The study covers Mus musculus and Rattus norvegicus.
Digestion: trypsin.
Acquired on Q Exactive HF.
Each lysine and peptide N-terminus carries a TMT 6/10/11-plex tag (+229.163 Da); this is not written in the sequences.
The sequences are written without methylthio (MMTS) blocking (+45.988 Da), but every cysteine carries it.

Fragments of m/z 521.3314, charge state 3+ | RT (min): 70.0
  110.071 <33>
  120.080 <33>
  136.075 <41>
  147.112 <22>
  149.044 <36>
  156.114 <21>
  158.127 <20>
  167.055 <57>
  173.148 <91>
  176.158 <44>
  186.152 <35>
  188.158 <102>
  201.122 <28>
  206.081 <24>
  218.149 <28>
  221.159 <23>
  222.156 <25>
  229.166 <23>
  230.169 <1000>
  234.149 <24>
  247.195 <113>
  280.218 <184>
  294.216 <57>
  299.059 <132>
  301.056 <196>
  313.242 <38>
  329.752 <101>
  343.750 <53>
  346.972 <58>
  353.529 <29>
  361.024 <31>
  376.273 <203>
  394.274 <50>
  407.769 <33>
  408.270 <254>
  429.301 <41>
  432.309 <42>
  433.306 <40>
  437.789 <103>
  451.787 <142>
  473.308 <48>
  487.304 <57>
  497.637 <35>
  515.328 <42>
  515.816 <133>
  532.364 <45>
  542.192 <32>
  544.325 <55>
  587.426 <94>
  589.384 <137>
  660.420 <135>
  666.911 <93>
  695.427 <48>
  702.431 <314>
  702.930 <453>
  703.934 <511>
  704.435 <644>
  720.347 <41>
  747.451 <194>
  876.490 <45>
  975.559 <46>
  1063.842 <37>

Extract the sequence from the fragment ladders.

Precursor at m/z 521.3314 and 3+, hence neutral mass 1560.972 Da.

y series, reading in from the C-terminus, initial value water plus a proton (19.018):
y1 376.273: +357.255 = K(+229.16)
y(n) 532.364: +156.091 = a gap consistent with R, or G + V
y(n) 589.384: +57.020 = G
y(n) 660.420: +71.036 = A
y(n) 747.451: +87.031 = S
y(n) 876.490: +129.039 = E
y(n) 975.559: +99.069 = V
Whole peptide (MH+) minus the last y ion: 586.42 = K(+229.16) with the terminal +229.16

Together the steps give KVESAG[156.091]K, with each open stretch written as its mass.

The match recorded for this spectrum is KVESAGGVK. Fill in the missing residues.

GV weighs 156.090, for the gap of 156.091.
Total: 1560.981 Da calculated, 1560.972 Da from the precursor.

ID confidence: confident, 99%
Assignments:
mz,ion
376.273,y1
532.364,y3
589.384,y4
660.420,y5
747.451,y6
876.490,y7
975.559,y8
587.426,b1
294.216,b1(2+)
343.750,b2(2+)
408.270,b3(2+)
451.787,b4(2+)
487.304,b5(2+)
515.816,b6(2+)
544.325,b7(2+)
515.328,parent-18(3+)
230.169,intact tag